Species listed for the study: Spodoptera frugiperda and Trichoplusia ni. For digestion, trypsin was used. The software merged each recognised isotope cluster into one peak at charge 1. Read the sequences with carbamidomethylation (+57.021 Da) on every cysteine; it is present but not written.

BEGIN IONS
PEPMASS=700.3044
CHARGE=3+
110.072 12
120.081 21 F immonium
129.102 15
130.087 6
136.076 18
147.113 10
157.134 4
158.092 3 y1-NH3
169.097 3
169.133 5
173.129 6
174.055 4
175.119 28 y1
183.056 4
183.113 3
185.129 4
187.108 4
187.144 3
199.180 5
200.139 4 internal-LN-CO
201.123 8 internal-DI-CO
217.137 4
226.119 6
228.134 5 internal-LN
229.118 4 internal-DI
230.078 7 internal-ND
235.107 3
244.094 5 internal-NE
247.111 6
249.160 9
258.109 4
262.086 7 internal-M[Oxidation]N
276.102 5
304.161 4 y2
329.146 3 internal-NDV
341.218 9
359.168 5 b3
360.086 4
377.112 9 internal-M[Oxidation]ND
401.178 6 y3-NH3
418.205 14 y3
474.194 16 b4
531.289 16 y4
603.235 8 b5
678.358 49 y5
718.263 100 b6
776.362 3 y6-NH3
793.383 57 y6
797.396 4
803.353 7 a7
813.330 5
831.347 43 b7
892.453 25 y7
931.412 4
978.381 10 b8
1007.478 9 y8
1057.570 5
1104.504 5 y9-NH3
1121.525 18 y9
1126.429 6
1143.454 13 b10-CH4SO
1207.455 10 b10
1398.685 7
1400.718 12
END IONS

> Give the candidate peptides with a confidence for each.
RSDDEDIM[Oxidation]NDVDFLNER (prob. 99%)

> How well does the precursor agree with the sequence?
From the calculated m/z, 700.3043, an error of +0.2 ppm follows.

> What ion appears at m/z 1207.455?
m/z 1207.455 is b10: the first 10 residues (RSDDEDIMND), charge 1+.